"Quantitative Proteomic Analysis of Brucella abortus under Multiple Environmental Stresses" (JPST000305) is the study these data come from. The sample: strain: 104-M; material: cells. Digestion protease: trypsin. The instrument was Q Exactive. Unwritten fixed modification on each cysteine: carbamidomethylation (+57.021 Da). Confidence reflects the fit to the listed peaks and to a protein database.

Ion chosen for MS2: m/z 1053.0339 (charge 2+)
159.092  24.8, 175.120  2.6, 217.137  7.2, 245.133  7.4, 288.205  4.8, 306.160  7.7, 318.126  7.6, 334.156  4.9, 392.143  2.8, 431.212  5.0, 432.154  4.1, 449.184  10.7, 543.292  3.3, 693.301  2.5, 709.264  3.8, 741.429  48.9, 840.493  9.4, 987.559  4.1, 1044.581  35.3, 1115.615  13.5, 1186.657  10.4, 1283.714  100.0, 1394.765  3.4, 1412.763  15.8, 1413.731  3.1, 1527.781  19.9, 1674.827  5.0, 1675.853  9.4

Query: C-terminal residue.
Arginine, R.

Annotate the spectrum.
ion	m/z
immonium W	159.092
y(1)	175.120
a(2)	217.137
b(2)	245.133
y(2)	288.205
internal WF-CO	306.160
internal MW	318.126
internal WF	334.156
internal FDE	392.143
b(3)	431.212
internal WFD	449.184
internal PAAGFV	543.292
b(5)	693.301
y(7)	741.429
y(8)	840.493
y(9)	987.559
y(10)	1044.581
y(11)	1115.615
y(12)	1186.657
y(13)	1283.714
y(14)-H2O	1394.765
y(14)	1412.763
y(15)	1527.781
y(16)	1674.827

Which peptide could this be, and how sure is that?
IMWFDEPAAGFVPVAGELR - 99%

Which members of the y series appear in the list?
y1, y2, y7, y8, y9, y10, y11, y12, y13, y14, y15 and y16.

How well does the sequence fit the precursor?
The calculated value is m/z 1053.0299, and the resulting error is +3.8 ppm.